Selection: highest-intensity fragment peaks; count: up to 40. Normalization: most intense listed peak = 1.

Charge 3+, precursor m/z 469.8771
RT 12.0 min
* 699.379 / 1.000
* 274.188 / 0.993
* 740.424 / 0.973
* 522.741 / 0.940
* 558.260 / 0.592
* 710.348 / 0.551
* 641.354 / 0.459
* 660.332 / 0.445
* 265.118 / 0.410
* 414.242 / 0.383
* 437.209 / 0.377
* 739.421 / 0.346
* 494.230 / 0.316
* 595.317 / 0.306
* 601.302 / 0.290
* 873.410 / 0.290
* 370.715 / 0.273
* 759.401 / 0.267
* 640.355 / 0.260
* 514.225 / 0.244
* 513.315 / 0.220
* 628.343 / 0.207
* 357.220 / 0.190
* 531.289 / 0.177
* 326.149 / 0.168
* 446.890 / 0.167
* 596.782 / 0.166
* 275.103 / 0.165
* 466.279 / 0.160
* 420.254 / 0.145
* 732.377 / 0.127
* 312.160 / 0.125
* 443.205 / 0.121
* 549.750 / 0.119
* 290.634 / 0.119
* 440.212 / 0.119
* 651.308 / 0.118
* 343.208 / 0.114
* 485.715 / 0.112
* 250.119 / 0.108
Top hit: EYAGNYDEYKR
Match confidence: 99%
Calculated mass: 1406.6103 Da; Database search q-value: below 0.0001; Source protein: Probable ATP-binding protein YbiT (MXAN_3339, Q1D735); Protein positions: 240-250; Residues the ladder does not order: E1-Y2, Y9-R11
Fragment ions:
mz,ion
466.279,y3+
595.317,y4+
710.348,y5+
873.410,y6+
437.209,y6++
494.230,y7++
522.741,y8++
558.260,y9++
485.715,y7-NH3++
514.225,y8-NH3++
549.750,y9-NH3++
275.103,b2-H2O+
265.118,a2+
Another precursor seems to contribute: LKADGIPAR, charge 2, m/z 470.78; its peaks: y3+ 343.208, y5+ 513.315, y6+ 628.343, y7+ 699.379

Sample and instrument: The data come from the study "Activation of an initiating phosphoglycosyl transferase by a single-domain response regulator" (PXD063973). The sample originates from Myxococcus xanthus DK 1622. Recorded for this sample: strain: DK1622 background; material: cells. The proteins were cleaved with trypsin. The instrument was Orbitrap Exploris 480, and the fragmentation method was HCD.